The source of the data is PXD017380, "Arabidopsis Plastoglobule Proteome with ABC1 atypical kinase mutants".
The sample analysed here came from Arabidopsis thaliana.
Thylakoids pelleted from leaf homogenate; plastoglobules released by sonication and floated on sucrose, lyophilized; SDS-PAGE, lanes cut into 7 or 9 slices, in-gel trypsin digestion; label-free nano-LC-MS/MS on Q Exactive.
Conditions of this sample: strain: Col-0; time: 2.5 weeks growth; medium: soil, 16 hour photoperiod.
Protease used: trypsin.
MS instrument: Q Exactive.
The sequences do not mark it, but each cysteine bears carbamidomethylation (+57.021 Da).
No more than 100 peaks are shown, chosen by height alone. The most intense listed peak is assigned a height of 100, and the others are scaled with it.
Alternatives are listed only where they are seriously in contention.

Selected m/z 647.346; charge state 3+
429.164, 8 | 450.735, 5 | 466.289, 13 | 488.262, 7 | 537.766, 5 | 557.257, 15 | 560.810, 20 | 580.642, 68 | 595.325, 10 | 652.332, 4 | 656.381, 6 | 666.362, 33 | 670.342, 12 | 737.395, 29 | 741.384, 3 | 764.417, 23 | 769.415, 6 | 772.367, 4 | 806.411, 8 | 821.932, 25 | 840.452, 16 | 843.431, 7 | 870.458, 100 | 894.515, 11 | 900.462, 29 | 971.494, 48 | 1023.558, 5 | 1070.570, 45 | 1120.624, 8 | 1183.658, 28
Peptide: SLPDSEKIVAYAAEYRK, 99%
Modified residues: none
Share of listed intensity explained: 81%
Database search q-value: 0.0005
Measured neutral mass: 1939.016 Da
Annotation: 429.164 (int PDSE); 450.735 (y7 2+); 557.257 (int PDSEK); 580.642 (y15 3+); 595.325 (y4); 656.381 (y11 2+); 666.362 (y5); 670.342 (int PDSEKI); 737.395 (y6); 764.417 (y13 2+); 821.932 (y14 2+); 870.458 (b8); 900.462 (y7); 971.494 (y8); 1070.570 (y9); 1183.658 (y10)